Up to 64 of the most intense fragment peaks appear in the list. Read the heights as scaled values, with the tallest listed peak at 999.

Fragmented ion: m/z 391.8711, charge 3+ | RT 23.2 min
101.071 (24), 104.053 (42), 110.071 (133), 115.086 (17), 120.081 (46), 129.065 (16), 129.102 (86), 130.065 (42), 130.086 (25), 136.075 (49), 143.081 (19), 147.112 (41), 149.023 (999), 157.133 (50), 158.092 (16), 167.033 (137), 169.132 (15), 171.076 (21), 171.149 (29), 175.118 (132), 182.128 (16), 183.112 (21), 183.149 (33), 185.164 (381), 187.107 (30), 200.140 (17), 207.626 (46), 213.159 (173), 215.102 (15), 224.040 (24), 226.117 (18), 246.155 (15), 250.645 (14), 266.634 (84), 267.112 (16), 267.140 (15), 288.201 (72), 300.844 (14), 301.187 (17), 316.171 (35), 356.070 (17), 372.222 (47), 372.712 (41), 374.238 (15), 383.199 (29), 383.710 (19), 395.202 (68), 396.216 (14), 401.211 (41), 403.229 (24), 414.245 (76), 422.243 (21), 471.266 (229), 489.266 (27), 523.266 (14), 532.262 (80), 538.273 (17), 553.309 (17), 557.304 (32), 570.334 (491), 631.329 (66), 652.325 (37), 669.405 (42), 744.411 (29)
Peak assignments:
175.118  y1+ +R
395.202  y3+ +GY
532.262  y4+ +H
266.634  y4++
631.329  y5+ +V
316.171  y5++
744.411  y6+ +I
372.712  y6++
422.243  y7++ +V
158.092  y1-NH3+
110.071  imm(H)
136.075  imm(Y)
Proposed peptide: NTDVIVHGYR
Certainty: about even
Lower-ranked matches: NTDVLVHGYR (about even)
Mass alone cannot separate the I and L versions.
Observed mass: 1172.591 Da

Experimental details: Digestion enzyme: trypsin. Data were collected on Q Exactive HF.